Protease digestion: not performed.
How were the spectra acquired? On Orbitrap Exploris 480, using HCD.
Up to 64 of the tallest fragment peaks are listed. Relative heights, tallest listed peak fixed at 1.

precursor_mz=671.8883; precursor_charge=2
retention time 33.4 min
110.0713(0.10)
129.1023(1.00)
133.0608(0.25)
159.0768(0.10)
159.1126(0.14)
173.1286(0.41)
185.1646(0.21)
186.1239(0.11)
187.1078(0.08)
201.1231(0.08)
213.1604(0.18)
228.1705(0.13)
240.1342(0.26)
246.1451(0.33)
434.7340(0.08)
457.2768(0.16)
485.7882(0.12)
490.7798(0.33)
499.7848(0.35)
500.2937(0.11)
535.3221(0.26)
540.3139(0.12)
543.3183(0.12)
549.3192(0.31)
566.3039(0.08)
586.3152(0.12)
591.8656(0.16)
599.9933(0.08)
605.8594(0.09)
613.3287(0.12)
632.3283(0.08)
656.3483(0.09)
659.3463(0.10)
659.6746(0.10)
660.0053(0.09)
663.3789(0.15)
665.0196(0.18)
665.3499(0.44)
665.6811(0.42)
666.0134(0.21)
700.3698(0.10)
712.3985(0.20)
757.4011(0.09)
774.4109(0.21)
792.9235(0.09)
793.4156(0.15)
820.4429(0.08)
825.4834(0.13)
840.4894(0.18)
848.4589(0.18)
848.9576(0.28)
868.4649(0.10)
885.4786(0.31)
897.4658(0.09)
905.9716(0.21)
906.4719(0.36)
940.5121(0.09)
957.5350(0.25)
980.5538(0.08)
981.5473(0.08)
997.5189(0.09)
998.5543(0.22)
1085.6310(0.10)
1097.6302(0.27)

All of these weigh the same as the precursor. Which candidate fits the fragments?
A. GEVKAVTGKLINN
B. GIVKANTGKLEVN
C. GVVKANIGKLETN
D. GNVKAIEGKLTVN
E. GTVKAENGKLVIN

E, i.e. GTVKAENGKLVIN. Count of matched b and y ions: 2 for A, 2 for B, 2 for C, 3 for D and 14 for E.

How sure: almost certain, 99%
Identified fragments: 133.0608 [y1], 159.0768 [b2], 240.1342 [b3-H2O], 246.1451 [y2], 434.7340 [b9-NH3^2+], 457.2768 [b5], 490.7798 [b10-H2O^2+], 499.7848 [b10^2+], 540.3139 [b11-H2O^2+], 543.3183 [y10^2+], 549.3192 [b11^2+], 586.3152 [b6], 605.8594 [b12^2+], 663.3789 [parent-NH3^2+], 885.4786 [b9], 940.5121 [y9-NH3], 957.5350 [y9], 980.5538 [b10-H2O], 998.5543 [b10], 1085.6310 [y10], 1097.6302 [b11]